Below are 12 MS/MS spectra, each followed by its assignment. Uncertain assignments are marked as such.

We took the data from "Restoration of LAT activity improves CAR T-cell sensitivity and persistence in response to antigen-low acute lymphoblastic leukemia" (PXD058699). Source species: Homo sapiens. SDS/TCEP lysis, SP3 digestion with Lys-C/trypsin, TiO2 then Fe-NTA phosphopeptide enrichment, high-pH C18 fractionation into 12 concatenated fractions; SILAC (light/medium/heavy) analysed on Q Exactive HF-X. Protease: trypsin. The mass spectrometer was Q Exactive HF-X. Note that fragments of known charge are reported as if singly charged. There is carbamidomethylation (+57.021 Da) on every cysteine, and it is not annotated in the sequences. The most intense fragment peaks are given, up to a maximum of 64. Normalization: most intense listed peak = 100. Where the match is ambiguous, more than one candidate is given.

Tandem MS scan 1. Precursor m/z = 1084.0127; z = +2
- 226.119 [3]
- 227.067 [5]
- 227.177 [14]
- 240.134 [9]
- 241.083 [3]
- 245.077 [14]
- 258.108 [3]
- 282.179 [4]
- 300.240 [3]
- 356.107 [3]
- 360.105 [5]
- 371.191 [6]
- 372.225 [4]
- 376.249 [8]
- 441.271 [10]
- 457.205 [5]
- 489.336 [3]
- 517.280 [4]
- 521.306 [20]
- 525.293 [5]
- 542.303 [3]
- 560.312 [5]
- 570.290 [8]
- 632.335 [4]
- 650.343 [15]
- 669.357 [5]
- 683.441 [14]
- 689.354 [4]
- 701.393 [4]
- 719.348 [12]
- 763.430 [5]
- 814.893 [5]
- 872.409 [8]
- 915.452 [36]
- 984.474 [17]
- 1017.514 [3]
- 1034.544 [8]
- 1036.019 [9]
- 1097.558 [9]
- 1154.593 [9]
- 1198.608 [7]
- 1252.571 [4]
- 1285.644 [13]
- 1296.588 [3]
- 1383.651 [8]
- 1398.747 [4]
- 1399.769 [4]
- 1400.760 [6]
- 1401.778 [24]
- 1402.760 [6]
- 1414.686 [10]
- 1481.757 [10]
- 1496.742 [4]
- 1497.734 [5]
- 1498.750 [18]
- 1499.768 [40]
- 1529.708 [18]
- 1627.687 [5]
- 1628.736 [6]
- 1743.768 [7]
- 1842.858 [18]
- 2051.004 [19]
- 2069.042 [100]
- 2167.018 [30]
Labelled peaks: 560.312 = y4, 689.354 = y5 +E, 915.452 = y7 +PE, 1296.588 = y10 +TLS(+79.97), 1627.687 = y13 +DES, 227.177 = b2 +LL, 441.271 = b4 +VD, 1252.571 = b11, 542.303 = y4-H2O, 984.474 = y8-H3PO4, 1097.558 = y9-H3PO4, 1198.608 = y10-H3PO4, 1285.644 = y11-H3PO4, 1414.686 = y12-H3PO4, 1529.708 = y13-H3PO4, 814.893 = y14-H3PO4^2, 872.409 = y15-H3PO4^2, 1842.858 = y16-H3PO4, 1154.593 = b11-H3PO4, 2167.018 = prec
Proposed sequence: LLVDVDESTLS(+79.97)PEEQKER [99%]

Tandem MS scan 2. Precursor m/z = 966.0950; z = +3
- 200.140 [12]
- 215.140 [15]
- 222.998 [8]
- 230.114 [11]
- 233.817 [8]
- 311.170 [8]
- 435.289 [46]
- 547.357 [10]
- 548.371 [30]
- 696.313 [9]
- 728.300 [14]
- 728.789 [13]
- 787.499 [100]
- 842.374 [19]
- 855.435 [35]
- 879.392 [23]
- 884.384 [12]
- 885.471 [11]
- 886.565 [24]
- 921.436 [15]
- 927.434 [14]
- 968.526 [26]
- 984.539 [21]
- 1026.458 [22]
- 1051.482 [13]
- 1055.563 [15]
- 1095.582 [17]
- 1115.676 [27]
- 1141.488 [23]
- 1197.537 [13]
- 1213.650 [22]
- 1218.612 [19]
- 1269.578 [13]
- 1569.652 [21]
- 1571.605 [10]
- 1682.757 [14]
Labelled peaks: 879.392 = y8, 1026.458 = y9 +F, 1141.488 = y10 +D, 855.435 = b8, 968.526 = b9 +I, 1055.563 = b10 +S, 1218.612 = b11 +Y
Proposed sequence: RPSEGQSLISYLS(+79.97)EQDFGSCADLEK [85%]

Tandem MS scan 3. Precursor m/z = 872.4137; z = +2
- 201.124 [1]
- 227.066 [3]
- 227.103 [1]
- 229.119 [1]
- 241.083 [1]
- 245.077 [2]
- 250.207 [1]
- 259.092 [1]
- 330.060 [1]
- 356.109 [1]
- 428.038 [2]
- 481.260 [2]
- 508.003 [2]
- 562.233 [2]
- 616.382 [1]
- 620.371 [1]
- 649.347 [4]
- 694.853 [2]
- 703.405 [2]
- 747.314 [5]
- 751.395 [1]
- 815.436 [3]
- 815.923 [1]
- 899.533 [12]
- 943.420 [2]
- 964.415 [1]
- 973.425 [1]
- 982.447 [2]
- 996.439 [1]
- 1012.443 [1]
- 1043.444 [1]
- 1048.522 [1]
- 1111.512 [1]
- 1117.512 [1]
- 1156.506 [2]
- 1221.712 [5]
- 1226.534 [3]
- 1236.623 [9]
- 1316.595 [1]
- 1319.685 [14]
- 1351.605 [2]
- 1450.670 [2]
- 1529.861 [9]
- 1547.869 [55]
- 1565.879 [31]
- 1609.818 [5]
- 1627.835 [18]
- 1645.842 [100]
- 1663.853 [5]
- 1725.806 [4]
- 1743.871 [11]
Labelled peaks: 616.382 = y5, 703.405 = y6 +S, 899.533 = y8 +PV, 1319.685 = y11 +PRS(+79.97), 1048.522 = y9-H2O, 1221.712 = y11-H3PO4, 694.853 = y12-H3PO4^2, 751.395 = y13-H3PO4^2, 747.314 = b7-H3PO4, 1117.512 = b11-H3PO4
Proposed sequence: GSLS(+79.97)PRS(+79.97)PVSSLQIR [90%]

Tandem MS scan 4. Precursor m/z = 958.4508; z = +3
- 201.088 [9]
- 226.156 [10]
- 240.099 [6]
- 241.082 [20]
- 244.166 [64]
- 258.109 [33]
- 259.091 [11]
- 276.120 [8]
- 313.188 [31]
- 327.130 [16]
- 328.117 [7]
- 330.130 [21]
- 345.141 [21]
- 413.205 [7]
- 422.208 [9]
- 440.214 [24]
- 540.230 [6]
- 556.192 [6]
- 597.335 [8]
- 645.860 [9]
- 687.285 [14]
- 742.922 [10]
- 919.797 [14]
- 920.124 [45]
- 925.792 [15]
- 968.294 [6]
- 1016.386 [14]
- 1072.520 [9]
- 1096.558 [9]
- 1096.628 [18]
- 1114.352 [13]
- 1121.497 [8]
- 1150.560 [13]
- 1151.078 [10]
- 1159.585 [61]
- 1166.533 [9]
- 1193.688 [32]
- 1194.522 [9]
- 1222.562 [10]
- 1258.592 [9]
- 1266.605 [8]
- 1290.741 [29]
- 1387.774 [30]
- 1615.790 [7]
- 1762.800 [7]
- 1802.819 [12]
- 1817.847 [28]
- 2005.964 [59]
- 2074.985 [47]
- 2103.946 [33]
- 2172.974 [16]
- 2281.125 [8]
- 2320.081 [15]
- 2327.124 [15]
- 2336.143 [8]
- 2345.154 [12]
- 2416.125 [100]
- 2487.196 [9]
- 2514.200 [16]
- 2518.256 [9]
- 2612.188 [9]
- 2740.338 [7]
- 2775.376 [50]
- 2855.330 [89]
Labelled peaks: 244.166 = y2 +PK, 2103.946 = y18, 2416.125 = y21 +PSK, 258.109 = b2 +QE, 345.141 = b3 +S, 226.156 = y2-H2O, 2005.964 = y18-H3PO4, 1159.585 = y21-H3PO4^2, 2518.256 = y23-H3PO4, 240.099 = b2-H2O, 241.082 = b2-NH3, 327.130 = b3-H2O, 328.117 = b3-NH3, 440.214 = b4-H2O, 1121.497 = b20-H2O^2, 2612.188 = b23-H2O, 1266.605 = b23-H3PO4^2, 925.792 = prec-H3PO4^3, 313.188 = internal-PSK
Proposed sequence: QESIPSKPSQDRPPSS(+79.97)SLEECPIPK [60%] / QESIPSKPSQDRPPSSS(+79.97)LEECPIPK [20%] / QESIPSKPS(+79.97)QDRPPSSSLEECPIPK [5%] / QESIPSKPSQDRPPS(+79.97)SSLEECPIPK [5%]

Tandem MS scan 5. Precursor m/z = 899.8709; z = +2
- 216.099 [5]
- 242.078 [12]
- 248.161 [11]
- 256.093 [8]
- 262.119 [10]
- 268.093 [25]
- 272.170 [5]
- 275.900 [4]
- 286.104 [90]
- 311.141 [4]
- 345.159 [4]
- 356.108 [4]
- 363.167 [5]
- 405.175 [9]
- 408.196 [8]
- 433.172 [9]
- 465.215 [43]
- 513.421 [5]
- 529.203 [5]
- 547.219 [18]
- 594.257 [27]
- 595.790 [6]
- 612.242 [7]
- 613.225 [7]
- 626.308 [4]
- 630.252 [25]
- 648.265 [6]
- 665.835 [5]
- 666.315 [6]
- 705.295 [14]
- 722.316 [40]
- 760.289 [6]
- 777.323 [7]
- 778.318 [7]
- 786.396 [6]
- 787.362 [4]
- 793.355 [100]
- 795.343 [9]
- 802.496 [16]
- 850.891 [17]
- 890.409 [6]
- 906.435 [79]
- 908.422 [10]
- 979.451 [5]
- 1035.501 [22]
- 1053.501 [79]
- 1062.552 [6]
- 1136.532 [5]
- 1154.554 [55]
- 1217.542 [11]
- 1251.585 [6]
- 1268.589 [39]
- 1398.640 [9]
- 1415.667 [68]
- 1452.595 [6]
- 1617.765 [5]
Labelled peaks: 248.161 = y2 +TK, 408.196 = y3 +C, 465.215 = y4 +G, 594.257 = y5 +E, 722.316 = y6 +Q, 793.355 = y7 +A, 906.435 = y8 +L, 1053.501 = y9 +F, 1154.554 = y10 +T, 1268.589 = y11 +N, 1415.667 = y12 +F, 705.295 = y6-NH3, 1035.501 = y9-H2O, 1398.640 = y12-NH3, 286.104 = b3-H3PO4, 433.172 = b4-H3PO4, 547.219 = b5-H3PO4, 648.265 = b6-H3PO4, 908.422 = b8-H3PO4, 979.451 = b9-H3PO4, 850.891 = prec-H3PO4^2, 216.099 = internal-NT, 262.119 = internal-FN, 345.159 = internal-FNT-H2O, 363.167 = internal-FNT
Proposed sequence: T(+79.97)SDFNTFLAQEGCTK [55%] / TS(+79.97)DFNTFLAQEGCTK [45%]

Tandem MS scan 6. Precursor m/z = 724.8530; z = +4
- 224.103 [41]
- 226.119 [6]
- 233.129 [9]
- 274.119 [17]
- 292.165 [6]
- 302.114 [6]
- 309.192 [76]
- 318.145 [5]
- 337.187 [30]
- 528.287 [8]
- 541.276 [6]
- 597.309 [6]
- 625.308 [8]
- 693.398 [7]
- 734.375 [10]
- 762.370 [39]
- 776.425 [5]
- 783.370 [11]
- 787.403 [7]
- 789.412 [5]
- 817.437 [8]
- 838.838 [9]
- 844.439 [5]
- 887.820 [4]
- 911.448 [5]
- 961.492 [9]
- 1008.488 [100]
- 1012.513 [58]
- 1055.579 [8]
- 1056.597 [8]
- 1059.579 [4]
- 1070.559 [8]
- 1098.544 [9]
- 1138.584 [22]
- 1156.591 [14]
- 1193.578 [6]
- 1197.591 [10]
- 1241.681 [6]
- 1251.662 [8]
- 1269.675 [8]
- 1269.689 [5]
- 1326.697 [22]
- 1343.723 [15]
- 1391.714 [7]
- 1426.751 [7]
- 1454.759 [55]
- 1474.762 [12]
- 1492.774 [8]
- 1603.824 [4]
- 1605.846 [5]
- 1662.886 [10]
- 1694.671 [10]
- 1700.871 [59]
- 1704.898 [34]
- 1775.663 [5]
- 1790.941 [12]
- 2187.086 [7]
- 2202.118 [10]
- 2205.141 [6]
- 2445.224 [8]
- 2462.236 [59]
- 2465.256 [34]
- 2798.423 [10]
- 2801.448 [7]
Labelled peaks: 541.276 = y4, 783.370 = y6 +NQ, 911.448 = y7 +Q, 1008.488 = y8 +P, 1193.578 = y10 +GQ, 1603.824 = y14, 1700.871 = y15 +P, 2202.118 = y20, 2462.236 = y22 +PY, 2445.224 = y22-NH3, 224.103 = b3-H3PO4, 337.187 = b4-H3PO4, 597.309 = b6-H3PO4, 961.492 = b10-H3PO4, 1098.544 = b11-H3PO4, 1391.714 = b14-H3PO4, 1492.774 = b15-H3PO4, 1605.846 = b16-H3PO4, 1662.886 = b17-H3PO4, 1790.941 = b18-H3PO4, 318.145 = internal-PYG, 625.308 = internal-PYGLGH
Proposed sequence: GS(+79.97)PIPYGLGHHPPVTIGQPQNQHQEK [99%]

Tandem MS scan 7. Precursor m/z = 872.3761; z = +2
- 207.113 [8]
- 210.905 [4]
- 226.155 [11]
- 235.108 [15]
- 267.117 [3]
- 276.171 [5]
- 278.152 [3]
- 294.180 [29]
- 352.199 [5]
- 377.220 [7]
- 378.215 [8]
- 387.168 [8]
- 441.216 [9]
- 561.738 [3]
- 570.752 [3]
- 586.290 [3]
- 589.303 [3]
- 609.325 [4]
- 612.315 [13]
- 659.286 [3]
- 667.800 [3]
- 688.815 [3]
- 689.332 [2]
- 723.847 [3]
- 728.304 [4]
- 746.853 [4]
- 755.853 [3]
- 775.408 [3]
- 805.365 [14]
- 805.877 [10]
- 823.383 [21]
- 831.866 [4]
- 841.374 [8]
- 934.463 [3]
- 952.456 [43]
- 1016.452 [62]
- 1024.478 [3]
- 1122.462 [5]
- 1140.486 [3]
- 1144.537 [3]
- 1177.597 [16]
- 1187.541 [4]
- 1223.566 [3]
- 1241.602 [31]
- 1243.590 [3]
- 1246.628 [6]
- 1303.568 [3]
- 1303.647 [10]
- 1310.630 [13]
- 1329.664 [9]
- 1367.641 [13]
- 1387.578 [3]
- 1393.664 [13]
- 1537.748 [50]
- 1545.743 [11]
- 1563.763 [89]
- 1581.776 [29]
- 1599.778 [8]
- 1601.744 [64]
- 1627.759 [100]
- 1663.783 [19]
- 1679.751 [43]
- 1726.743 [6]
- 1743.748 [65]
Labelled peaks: 294.180 = y2 +FK, 441.216 = y3 +M(+15.99), 805.365 = y6 +NSY, 1016.452 = y8 +PN, 1144.537 = y9 +K, 1241.602 = y10 +P, 235.108 = b2 +YA, 728.304 = b6, 1140.486 = b10, 276.171 = y2-H2O, 377.220 = y3-CH4SO, 952.456 = y8-CH4SO, 1177.597 = y10-CH4SO, 1310.630 = y11-H3PO4, 1122.462 = b10-H2O, 561.738 = b10-H2O^2, 207.113 = a2, 823.383 = prec-H3PO4^2, 1743.748 = prec
Proposed sequence: YATS(+79.97)PKPNNSYM(+15.99)FK [85%] / YAT(+79.97)SPKPNNSYM(+15.99)FK [15%]

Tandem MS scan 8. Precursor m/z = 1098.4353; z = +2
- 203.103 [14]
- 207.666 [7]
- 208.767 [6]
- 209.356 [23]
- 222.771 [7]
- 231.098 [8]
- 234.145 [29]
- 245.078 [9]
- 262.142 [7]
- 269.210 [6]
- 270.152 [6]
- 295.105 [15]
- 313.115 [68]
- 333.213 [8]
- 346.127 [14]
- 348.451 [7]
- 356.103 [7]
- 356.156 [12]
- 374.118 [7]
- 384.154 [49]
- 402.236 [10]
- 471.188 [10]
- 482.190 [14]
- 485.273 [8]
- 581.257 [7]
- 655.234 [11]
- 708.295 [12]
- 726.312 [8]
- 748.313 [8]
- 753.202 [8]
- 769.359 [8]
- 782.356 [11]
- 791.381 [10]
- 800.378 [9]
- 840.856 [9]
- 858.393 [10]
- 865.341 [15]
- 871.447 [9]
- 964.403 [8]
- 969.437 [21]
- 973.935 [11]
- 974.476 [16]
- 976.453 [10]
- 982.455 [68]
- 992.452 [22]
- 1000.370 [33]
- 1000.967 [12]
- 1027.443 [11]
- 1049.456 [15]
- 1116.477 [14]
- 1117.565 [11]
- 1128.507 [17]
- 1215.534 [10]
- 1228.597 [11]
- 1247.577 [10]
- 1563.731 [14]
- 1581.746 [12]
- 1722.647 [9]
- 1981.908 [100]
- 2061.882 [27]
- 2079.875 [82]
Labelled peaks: 234.145 = y2 +SK, 333.213 = y3 +V, 858.393 = y7, 1116.477 = y9 +EE, 1215.534 = y10 +V, 313.115 = b3 +(-17.03)-QSN, 384.154 = b4 +A, 471.188 = b5 +S, 753.202 = b7 +S(+79.97)D, 402.236 = y4-H3PO4, 969.437 = y8-H2O, 1117.565 = y10-H3PO4, 295.105 = b3-H2O, 655.234 = b7-H3PO4, 356.156 = a4, 1049.456 = prec-H3PO4^2
Proposed sequence: (-17.03)-QSNASS(+79.97)DVEVEEKETS(+79.97)VSK [75%] / (-17.03)-QSNASS(+79.97)DVEVEEKET(+79.97)SVSK [15%] / (-17.03)-QSNAS(+79.97)SDVEVEEKETS(+79.97)VSK [5%]

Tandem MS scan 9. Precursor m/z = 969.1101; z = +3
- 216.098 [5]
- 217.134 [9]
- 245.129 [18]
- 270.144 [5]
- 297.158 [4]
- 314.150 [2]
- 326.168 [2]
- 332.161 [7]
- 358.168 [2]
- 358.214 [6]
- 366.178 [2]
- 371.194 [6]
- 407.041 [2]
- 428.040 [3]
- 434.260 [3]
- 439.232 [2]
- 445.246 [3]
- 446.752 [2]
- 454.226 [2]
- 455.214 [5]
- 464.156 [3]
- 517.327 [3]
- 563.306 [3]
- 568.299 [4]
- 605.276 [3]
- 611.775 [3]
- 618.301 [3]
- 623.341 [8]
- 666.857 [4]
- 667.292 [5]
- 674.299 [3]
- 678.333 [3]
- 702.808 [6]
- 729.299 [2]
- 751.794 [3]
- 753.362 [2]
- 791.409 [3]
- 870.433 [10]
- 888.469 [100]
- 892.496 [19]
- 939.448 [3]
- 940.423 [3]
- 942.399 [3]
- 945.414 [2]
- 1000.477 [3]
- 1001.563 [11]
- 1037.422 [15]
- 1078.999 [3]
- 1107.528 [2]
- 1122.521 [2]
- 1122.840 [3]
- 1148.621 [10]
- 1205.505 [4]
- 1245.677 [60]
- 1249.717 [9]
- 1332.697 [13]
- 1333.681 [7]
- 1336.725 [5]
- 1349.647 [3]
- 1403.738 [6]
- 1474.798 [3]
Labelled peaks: 434.260 = y4, 563.306 = y5 +E, 678.333 = y6 +D, 791.409 = y7 +L, 888.469 = y8 +P, 1001.563 = y9 +I, 1148.621 = y10 +F, 1245.677 = y11 +P, 623.341 = y11^2, 1332.697 = y12 +S, 666.857 = y12^2, 1403.738 = y13 +A, 1474.798 = y14 +A, 605.276 = b6, 270.144 = b3-H2O, 371.194 = b4-H2O, 674.299 = b7-H3PO4, 870.433 = b9-H3PO4, 1037.422 = b10-H3PO4, 1205.505 = b12-H3PO4, 217.134 = internal-PF-CO, 245.129 = internal-PF, 297.158 = internal-PAQ, 314.150 = internal-SPF-H2O, 332.161 = internal-SPF, 358.214 = internal-PFI, 439.232 = internal-PAQAA, 445.246 = internal-SPFI, 455.214 = internal-PLDE, 464.156 = internal-S(+79.97)PAQ, 568.299 = internal-PLDEL
Proposed sequence: VSTTTDS(+79.97)PVS(+79.97)PAQAASPFIPLDELSSK [90%]

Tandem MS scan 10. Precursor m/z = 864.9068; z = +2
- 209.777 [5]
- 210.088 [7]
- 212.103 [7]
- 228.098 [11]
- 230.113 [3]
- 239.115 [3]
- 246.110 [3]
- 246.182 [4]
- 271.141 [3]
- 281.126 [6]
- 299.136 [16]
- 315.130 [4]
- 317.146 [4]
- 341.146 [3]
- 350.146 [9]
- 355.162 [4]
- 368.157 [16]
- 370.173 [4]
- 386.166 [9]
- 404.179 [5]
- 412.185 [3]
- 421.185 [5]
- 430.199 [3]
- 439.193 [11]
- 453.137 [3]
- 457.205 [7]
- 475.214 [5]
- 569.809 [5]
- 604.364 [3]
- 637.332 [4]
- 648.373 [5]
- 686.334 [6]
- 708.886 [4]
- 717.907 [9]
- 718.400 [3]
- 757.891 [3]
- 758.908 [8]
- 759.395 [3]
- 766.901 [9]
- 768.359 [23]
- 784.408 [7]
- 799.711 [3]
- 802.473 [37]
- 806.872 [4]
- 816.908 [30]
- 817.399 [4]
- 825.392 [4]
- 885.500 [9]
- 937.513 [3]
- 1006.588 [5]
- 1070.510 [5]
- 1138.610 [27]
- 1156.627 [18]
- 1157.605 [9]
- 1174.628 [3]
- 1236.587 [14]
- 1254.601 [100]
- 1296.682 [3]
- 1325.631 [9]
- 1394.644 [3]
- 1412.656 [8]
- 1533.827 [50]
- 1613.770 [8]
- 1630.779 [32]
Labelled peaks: 246.182 = y2 +VK, 604.364 = y6, 802.473 = y8 +PT, 1070.510 = y10 +ST(+79.97), 1254.601 = y12 +PS, 1325.631 = y13 +A, 1412.656 = y14 +S, 246.110 = b3 +ASS, 317.146 = b4 +A, 404.179 = b5 +S, 475.214 = b6 +A, 885.500 = y9-H3PO4, 1156.627 = y12-H3PO4, 1236.587 = y12-H2O, 1394.644 = y14-H2O, 228.098 = b3-H2O, 299.136 = b4-H2O, 386.166 = b5-H2O, 457.205 = b6-H2O, 212.103 = internal-ASA-H2O, 230.113 = internal-ASA, 453.137 = internal-PSST(+79.97)
Proposed sequence: ASSASAPSST(+79.97)PTGTTVVK [85%] / ASSASAPSS(+79.97)TPTGTTVVK [10%]

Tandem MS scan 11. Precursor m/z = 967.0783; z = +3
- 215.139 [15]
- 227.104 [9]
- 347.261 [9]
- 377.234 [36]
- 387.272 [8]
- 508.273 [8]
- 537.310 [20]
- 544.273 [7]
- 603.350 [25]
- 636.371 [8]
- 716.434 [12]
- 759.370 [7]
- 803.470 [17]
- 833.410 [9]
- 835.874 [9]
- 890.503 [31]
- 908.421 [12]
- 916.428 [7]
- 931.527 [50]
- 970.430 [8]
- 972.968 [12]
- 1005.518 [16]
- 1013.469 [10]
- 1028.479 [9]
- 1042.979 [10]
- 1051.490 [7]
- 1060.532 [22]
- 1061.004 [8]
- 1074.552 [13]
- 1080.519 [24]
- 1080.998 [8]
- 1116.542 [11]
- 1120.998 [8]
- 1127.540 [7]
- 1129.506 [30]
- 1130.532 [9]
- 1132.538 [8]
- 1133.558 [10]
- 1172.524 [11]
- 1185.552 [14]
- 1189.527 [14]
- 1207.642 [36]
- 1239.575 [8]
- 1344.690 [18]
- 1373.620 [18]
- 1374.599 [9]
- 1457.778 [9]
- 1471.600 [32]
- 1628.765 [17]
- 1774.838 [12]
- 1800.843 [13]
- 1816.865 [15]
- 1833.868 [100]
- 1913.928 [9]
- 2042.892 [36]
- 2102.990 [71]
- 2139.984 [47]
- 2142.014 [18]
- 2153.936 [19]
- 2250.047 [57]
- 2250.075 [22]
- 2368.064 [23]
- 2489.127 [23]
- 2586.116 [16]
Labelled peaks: 387.272 = y3 +VLR, 603.350 = y5 +SE, 716.434 = y6 +L, 803.470 = y7 +S, 890.503 = y8 +S, 1005.518 = y9 +D, 1172.524 = y10 +S(+79.97), 215.139 = b2 +LT, 544.273 = b5 +SNQ, 759.370 = b7 +SQ, 1074.552 = y10-H3PO4, 1471.600 = y13-H3PO4, 2042.892 = y19-H3PO4, 1129.506 = y21-H3PO4^2, 1185.552 = b12-NH3
Proposed sequence: LTSNQSQGSALDKS(+79.97)DDS(+79.97)DSSLSEVLR [85%]

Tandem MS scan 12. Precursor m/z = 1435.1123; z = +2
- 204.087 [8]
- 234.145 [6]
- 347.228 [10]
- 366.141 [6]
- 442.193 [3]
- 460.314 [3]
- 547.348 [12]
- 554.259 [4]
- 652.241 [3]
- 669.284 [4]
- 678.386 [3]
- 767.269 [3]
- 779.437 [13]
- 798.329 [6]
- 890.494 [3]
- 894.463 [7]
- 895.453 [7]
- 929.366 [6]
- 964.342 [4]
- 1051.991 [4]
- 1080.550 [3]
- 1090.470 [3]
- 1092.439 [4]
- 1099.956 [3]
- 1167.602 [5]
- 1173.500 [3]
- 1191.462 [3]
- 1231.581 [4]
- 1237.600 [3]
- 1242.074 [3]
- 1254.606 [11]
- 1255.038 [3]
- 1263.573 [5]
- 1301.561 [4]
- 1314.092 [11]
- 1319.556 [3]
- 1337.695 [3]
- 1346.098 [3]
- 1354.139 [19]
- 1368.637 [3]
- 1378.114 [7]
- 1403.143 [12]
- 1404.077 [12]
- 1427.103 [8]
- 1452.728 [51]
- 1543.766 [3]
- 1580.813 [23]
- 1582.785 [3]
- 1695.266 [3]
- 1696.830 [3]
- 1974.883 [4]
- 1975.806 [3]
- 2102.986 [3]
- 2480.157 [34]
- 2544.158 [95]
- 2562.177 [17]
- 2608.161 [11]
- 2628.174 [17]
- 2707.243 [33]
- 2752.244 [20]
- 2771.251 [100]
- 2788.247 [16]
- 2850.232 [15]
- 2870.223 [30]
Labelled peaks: 234.145 = y2 +SK, 347.228 = y3 +L, 460.314 = y4 +L, 547.348 = y5 +S, 678.386 = y6 +M, 779.437 = y7 +T, 894.463 = y8 +D, 1080.550 = y10 +SV, 1167.602 = y11 +S, 1254.606 = y12 +S, 1452.728 = y14 +PT, 1580.813 = y15 +K, 2102.986 = y19, 1051.991 = y19^2, 2544.158 = y23, 652.241 = b6, 767.269 = b7 +D, 1237.600 = y12-NH3, 2480.157 = y23-CH4SO, 1263.573 = y23-H2O^2, 2628.174 = y24-NH3, 1314.092 = y24-H2O^2, 554.259 = b6-H3PO4, 669.284 = b7-H3PO4, 798.329 = b8-H3PO4, 929.366 = b9-H3PO4, 442.193 = internal-PTQD
Proposed sequence: S(+79.97)GTPTQDEMM(+15.99)DKPTSSSVDTMSLLSK [70%] / S(+79.97)GTPTQDEM(+15.99)MDKPTSSSVDTMSLLSK [15%] / SGT(+79.97)PTQDEM(+15.99)MDKPTSSSVDTMSLLSK [10%]